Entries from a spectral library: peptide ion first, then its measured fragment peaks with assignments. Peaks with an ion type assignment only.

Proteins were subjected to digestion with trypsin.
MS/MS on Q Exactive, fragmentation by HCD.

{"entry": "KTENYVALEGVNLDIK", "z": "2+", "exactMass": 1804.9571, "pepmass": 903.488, "mz": [129.102, 130.086, 136.076, 147.113, 228.134, 260.197, 375.224, 456.206, 602.351, 619.270, 636.294, 718.340, 735.365, 758.441, 806.403, 887.484, 894.473, 894.977, 919.488, 1000.570, 1048.528, 1071.602, 1170.675, 1204.620, 1333.737, 1447.779, 1546.776, 1576.817, 1677.862], "intensity": [71.30, 21.88, 21.07, 42.78, 15.27, 94.61, 28.11, 19.61, 35.31, 22.83, 26.24, 17.93, 53.88, 52.23, 28.93, 46.30, 31.77, 49.50, 29.69, 41.81, 31.00, 100.00, 62.32, 19.63, 24.28, 18.39, 53.27, 18.71, 16.78], "annotation": ["y1-H2O", "y1-NH3", "Imm-Y", "y1", "NL internal", "y2", "y3", "b4-NH3", "y5", "b5-NH3", "b5", "b6-NH3", "b6", "y7", "b7", "y8", "p-H2O++", "p-NH3++", "b8", "y9", "b9", "y10", "y11", "b11", "y12", "y13", "b14", "y14", "y15"]}
Match probability: 99%

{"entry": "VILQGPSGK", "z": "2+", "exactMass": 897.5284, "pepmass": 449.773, "mz": [70.066, 72.082, 84.081, 86.097, 129.102, 130.086, 147.113, 185.165, 204.134, 213.160, 242.149, 388.217, 445.240, 555.287, 556.272, 573.295, 686.382], "intensity": [15.75, 74.27, 39.99, 100.00, 21.53, 6.28, 10.41, 75.73, 7.15, 35.18, 9.25, 6.81, 35.25, 6.21, 13.55, 12.65, 47.88], "annotation": ["Imm-P", "Imm-V", "Imm-K-NH3", "Imm-L/I", "y1-H2O", "y1-NH3", "y1", "a2", "y2", "b2", "LQ internal", "y4", "y5", "y6-H2O", "y6-NH3", "y6", "y7"]}
Match probability: 99%

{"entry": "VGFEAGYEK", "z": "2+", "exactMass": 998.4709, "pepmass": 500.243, "mz": [72.082, 84.045, 84.082, 102.055, 120.081, 129.102, 130.086, 136.076, 147.113, 157.097, 249.122, 277.119, 496.240, 567.278, 696.319, 843.387, 900.409], "intensity": [100.00, 7.17, 13.13, 8.22, 54.49, 27.45, 7.46, 9.12, 11.28, 12.68, 9.19, 8.68, 10.17, 23.84, 16.67, 13.06, 34.72], "annotation": ["Imm-V", "Imm-E-H2O", "Imm-K-NH3", "Imm-E", "Imm-F", "a2", "y1-NH3", "Imm-Y", "y1", "b2", "FE-CO internal", "FE internal", "y4", "y5", "y6", "y7", "y8"]}
Match probability: 99%